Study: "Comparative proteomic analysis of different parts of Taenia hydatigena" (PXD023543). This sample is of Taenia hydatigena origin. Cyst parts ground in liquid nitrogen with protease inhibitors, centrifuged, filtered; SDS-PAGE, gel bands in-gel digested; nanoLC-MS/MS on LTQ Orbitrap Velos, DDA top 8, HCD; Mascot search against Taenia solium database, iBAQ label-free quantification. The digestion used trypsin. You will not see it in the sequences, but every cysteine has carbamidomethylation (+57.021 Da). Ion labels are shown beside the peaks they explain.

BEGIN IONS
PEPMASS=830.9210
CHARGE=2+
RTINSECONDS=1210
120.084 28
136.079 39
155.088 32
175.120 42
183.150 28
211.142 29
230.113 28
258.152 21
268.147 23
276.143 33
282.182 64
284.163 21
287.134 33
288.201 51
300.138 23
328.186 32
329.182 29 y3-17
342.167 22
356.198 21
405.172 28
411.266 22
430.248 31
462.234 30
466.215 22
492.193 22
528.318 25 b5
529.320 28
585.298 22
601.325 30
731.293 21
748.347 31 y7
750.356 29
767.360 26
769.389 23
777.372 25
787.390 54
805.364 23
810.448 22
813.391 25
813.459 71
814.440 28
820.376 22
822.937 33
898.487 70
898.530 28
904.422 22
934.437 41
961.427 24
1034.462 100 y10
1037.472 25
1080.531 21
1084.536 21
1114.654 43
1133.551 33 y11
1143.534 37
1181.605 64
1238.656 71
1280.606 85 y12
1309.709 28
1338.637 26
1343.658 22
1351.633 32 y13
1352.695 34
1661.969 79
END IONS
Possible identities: {"VPIAFVTNACGNAQAK": "90%"}
Modified residues: only the fixed ones | Elemental formula: C72H117N21O22S | Cleavages seen: 5 of 15 | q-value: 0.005 | Measured neutral mass: 1659.827 Da | Order not shown by the fragments: V1-I3, T7-A9, C10-K16